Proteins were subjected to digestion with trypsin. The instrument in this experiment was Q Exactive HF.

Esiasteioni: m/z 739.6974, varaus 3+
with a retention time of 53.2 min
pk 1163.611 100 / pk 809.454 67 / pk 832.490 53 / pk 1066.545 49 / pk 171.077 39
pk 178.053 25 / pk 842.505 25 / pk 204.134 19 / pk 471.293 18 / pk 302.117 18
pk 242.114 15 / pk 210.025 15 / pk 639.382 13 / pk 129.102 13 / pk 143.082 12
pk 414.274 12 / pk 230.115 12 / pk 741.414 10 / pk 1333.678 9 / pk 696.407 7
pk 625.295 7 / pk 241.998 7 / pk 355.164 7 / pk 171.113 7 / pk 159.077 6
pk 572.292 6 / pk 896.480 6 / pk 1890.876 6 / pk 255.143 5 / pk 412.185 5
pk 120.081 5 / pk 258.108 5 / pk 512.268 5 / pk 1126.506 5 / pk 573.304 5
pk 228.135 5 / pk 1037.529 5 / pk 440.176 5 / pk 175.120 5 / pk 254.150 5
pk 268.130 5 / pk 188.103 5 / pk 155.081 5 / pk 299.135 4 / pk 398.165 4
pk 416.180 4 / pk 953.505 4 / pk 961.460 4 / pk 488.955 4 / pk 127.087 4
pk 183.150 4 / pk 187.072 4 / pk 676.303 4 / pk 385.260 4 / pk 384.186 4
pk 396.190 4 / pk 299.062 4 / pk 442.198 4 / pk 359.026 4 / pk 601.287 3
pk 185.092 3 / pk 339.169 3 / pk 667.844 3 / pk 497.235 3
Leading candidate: GETGAVGAP[Oxidation]GAP[Oxidation]GPP[Oxidation]GSP[Oxidation]GPAGPIGK
Estimated confidence: 0.70
Precursor neutral mass: 2216.070 Da
Peak labels:
- 127.087: internal GP-CO
- 129.102: y1-H2O
- 143.082: internal P[Oxidation]G-CO
- 155.081: internal GP
- 159.077: a2
- 171.077: internal P[Oxidation]G
- 171.113: internal AV
- 185.092: internal AP[Oxidation]
- 187.072: b2
- 204.134: y2
- 228.135: internal GAV
- 230.115: internal TGA
- 242.114: internal GAP[Oxidation]
- 258.108: internal P[Oxidation]GS
- 268.130: internal P[Oxidation]GP
- 299.135: internal GAP[Oxidation]G
- 339.169: internal AP[Oxidation]GP
- 355.164: internal P[Oxidation]GAP[Oxidation]
- 396.190: internal P[Oxidation]GPAG
- 398.165: b5-H2O
- 412.185: internal P[Oxidation]GAP[Oxidation]G
- 414.274: y4
- 416.180: b5
- 471.293: y5
- 497.235: b6-H2O
- 573.304: y13-H2O++
- 625.295: b8-H2O
- 639.382: y7
- 696.407: y8
- 809.454: y9
- 896.480: y10
- 953.505: y11
- 1066.545: y12
- 1163.611: y13
- 1333.678: y15